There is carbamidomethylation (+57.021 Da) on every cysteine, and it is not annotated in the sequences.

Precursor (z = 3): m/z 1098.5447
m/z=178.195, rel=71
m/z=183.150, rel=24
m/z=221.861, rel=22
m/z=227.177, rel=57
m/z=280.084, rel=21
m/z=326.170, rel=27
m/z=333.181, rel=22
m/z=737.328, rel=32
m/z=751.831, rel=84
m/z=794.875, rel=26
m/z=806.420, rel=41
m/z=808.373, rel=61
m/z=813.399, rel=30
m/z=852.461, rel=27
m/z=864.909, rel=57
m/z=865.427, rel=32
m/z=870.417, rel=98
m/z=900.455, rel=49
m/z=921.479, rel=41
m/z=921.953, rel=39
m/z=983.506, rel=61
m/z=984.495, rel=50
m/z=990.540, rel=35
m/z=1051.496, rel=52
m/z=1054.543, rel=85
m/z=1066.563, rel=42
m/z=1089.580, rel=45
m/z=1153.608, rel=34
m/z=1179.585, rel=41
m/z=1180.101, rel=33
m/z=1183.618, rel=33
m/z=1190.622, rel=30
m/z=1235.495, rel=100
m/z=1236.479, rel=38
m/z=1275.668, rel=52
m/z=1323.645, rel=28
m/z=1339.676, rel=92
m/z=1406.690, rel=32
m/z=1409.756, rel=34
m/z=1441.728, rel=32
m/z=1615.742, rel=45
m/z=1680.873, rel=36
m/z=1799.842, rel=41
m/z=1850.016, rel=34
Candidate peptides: unknown

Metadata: The sample comes from Homo sapiens. Conditions of this sample: strain: HEK-293T; material: cells; genotype: Flag-CDK4 overexpression; treatment: anti-Flag immunoprecipitation; time: 48 h after transfection; extract: Flag M2-agarose pull-down, SDS-PAGE. Proteins were digested with trypsin. Instrument: Orbitrap Fusion Lumos (fragmentation by HCD).